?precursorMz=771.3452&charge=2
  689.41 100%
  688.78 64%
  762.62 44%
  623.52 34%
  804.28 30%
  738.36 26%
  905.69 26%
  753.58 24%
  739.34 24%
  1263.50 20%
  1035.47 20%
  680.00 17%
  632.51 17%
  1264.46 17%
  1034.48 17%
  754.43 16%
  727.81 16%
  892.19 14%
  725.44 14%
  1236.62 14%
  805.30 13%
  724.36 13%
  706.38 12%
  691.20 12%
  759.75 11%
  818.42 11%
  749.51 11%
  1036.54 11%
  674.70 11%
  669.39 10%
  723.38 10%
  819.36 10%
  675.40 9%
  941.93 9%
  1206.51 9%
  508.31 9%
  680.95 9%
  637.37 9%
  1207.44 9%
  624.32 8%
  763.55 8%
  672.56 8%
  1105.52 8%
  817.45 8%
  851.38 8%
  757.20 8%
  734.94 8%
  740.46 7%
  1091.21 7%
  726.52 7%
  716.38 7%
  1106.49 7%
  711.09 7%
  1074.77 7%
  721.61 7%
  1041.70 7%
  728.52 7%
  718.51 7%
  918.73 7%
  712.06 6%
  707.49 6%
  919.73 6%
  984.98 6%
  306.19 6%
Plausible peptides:
* DTC[Carbamidomethyl]GQEITEATGIF (confidence 0.99)
Modifications: carbamidomethylation on C3
Formula: C64H100N16O26S
Error: +2.8 ppm
Bond coverage: 7 of 13
Source protein: Biotinidase (BTD, P43251)
Residues: 469-482
Organism: Homo sapiens
Fragment matches:
  689.41 100% (unknown)
  688.78 64% (unknown)
  762.62 44% (parent-H2O^2+)
  623.52 34% (unknown)
  804.28 30% (b7)
  738.36 26% (y7)
  905.69 26% (unknown)
  753.58 24% (unknown)
  739.34 24% (unknown)
  1263.50 20% (b12)
  1035.47 20% (unknown)
  680.00 17% (unknown)
  632.51 17% (unknown)
  1264.46 17% (b12 isotope)
  1034.48 17% (b9)
  754.43 16% (unknown)
  727.81 16% (unknown)
  892.19 14% (unknown)
  725.44 14% (unknown)
  1236.62 14% (unknown)
  805.30 13% (b7 isotope)
  724.36 13% (unknown)
  706.38 12% (unknown)
  691.20 12% (b6)
  759.75 11% (unknown)
  818.42 11% (unknown)
  749.51 11% (unknown)
  1036.54 11% (unknown)
  674.70 11% (unknown)
  669.39 10% (unknown)
  723.38 10% (unknown)
  819.36 10% (unknown)
  675.40 9% (unknown)
  941.93 9% (unknown)
  1206.51 9% (b11)
  508.31 9% (y5)
  680.95 9% (unknown)
  637.37 9% (y6)
  1207.44 9% (b11 isotope)
  624.32 8% (unknown)
  763.55 8% (unknown)
  672.56 8% (unknown)
  1105.52 8% (b10)
  817.45 8% (unknown)
  851.38 8% (y8)
  757.20 8% (unknown)
  734.94 8% (unknown)
  740.46 7% (unknown)
  1091.21 7% (unknown)
  726.52 7% (unknown)
  716.38 7% (unknown)
  1106.49 7% (unknown)
  711.09 7% (unknown)
  1074.77 7% (unknown)
  721.61 7% (unknown)
  1041.70 7% (unknown)
  728.52 7% (unknown)
  718.51 7% (unknown)
  918.73 7% (unknown)
  712.06 6% (unknown)
  707.49 6% (unknown)
  919.73 6% (unknown)
  984.98 6% (unknown)
  306.19 6% (unknown)

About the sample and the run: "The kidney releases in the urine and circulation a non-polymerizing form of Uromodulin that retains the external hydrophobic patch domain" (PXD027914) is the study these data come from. Sample origin: Homo sapiens. Sample details: method: Orbitrap Fusion Lumos, chymotrypsin digest, CID. Cleaved with chymotrypsin. The spectra were recorded with CID fragmentation. Expect fragment mass errors of up to 0.5 m/z.